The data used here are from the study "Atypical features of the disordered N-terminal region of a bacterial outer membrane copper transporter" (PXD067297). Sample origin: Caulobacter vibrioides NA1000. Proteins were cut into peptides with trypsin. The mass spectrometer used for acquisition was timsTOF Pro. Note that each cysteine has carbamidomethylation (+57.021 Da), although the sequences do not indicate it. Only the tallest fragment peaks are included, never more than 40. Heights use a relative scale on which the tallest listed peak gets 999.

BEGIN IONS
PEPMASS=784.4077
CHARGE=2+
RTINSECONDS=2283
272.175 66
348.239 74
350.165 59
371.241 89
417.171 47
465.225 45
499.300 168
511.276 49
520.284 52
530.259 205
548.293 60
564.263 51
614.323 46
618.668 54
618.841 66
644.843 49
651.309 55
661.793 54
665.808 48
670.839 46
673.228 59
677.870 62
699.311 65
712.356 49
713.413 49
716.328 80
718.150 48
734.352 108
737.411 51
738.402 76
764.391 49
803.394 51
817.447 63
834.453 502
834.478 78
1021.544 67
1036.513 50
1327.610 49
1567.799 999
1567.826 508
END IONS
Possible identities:
* GFETLWPTHGAPVR | probable
PTMs: none
Chemical formula: C73H106N20O19
Theoretical neutral mass: 1566.7943 Da
Backbone bonds with an ion: 4 of 13
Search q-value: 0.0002
Protein match: Hydroxyacylglutathione hydrolase (CCNA_00971, A0A0H3C530)
Location: 202-215
Taxon: Caulobacter vibrioides
Observed mass: 1566.801 Da
Identified fragments: 1567.799 is prec | 834.453 is y8 | 530.259 is b5-H2O | 499.300 is y5 | 734.352 is b6 | 371.241 is y3 | 737.411 is y7